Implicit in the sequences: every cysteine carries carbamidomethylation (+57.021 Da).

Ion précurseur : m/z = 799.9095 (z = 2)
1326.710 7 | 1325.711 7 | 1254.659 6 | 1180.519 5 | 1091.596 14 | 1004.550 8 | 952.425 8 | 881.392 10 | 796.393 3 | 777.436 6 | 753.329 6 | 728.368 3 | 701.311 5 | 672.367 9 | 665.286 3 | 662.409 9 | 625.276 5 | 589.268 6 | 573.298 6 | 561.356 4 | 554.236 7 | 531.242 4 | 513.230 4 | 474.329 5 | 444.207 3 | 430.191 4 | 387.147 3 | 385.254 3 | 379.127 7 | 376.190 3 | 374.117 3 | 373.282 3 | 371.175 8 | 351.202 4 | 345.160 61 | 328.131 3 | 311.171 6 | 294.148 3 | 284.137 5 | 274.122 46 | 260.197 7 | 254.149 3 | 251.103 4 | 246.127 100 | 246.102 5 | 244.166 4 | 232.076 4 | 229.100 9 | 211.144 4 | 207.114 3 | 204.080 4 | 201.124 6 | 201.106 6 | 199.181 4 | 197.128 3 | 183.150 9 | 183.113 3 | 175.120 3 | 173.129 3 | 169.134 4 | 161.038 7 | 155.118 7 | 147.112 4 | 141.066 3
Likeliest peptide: CLAYSGGLDTSTILK (confident, 99%)
Cleavages seen: 10 of 14
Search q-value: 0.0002
Source protein: Argininosuccinate synthase (MMYC01_202371, A0A175W9J8)
Precursor neutral mass: 1597.804 Da
Fragment annotation:
1326.710 7 unassigned | 1325.711 7 unassigned | 1254.659 6 y12 | 1180.519 5 unassigned | 1091.596 14 y11 | 1004.550 8 unassigned | 952.425 8 unassigned | 881.392 10 unassigned | 796.393 3 unassigned | 777.436 6 y7 | 753.329 6 unassigned | 728.368 3 unassigned | 701.311 5 unassigned | 672.367 9 unassigned | 665.286 3 unassigned | 662.409 9 y6 | 625.276 5 unassigned | 589.268 6 unassigned | 573.298 6 unassigned | 561.356 4 y5 | 554.236 7 unassigned | 531.242 4 unassigned | 513.230 4 unassigned | 474.329 5 y4 | 444.207 3 unassigned | 430.191 4 unassigned | 387.147 3 unassigned | 385.254 3 unassigned | 379.127 7 unassigned | 376.190 3 unassigned | 374.117 3 unassigned | 373.282 3 y3 | 371.175 8 unassigned | 351.202 4 unassigned | 345.160 61 b3 | 328.131 3 unassigned | 311.171 6 unassigned | 294.148 3 unassigned | 284.137 5 unassigned | 274.122 46 b2 | 260.197 7 y2 | 254.149 3 unassigned | 251.103 4 int YS | 246.127 100 a2 | 246.102 5 unassigned | 244.166 4 unassigned | 232.076 4 unassigned | 229.100 9 unassigned | 211.144 4 unassigned | 207.114 3 unassigned | 204.080 4 unassigned | 201.124 6 unassigned | 201.106 6 unassigned | 199.181 4 unassigned | 197.128 3 unassigned | 183.150 9 unassigned | 183.113 3 unassigned | 175.120 3 unassigned | 173.129 3 unassigned | 169.134 4 unassigned | 161.038 7 unassigned | 155.118 7 unassigned | 147.112 4 y1 | 141.066 3 unassigned

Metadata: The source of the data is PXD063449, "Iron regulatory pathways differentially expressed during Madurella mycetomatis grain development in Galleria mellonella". The sample was prepared from Madurella mycetomatis. Proteins were digested with trypsin. Spectra from Q Exactive, fragmentation method HCD.